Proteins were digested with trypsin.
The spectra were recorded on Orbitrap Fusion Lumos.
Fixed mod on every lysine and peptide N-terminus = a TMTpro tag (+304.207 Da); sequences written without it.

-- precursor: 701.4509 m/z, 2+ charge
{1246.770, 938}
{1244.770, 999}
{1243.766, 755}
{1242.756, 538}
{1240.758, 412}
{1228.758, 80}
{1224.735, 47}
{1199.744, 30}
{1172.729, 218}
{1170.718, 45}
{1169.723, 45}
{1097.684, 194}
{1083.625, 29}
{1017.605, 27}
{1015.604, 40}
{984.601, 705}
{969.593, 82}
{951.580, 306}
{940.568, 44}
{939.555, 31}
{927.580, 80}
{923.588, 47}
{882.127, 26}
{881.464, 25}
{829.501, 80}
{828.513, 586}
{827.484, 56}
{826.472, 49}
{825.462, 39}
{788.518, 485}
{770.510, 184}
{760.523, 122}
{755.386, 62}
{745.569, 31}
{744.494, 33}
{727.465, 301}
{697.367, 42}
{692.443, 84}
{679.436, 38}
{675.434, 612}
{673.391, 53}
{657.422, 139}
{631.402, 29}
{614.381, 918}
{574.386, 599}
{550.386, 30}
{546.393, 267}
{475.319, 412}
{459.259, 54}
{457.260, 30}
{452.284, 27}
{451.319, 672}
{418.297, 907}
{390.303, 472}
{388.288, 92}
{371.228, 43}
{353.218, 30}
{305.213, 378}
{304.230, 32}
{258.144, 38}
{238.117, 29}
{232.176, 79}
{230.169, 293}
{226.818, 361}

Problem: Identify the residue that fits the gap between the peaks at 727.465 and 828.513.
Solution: It works out to 101.048, which fits threonine (T) (residue mass 101.048).

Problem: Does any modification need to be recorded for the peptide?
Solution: None to report.

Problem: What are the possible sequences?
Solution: IGVTIYK (firm)

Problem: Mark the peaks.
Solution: y2 at 614.381, b1 at 418.297, y6 at 984.601, y1 at 451.319, b4 at 675.434, b3 at 574.386, y4 at 828.513, b5 at 788.518, a1 at 390.303, b2 at 475.319, whole tag at 305.213, b6 at 951.580, y3 at 727.465, a3 at 546.393, b5-18 at 770.510, b4-18 at 657.422, a5 at 760.523, precursor-18^2 at 692.443, y5 at 927.580, a6 at 923.588, internal GVTI at 371.228, internal GVT at 258.144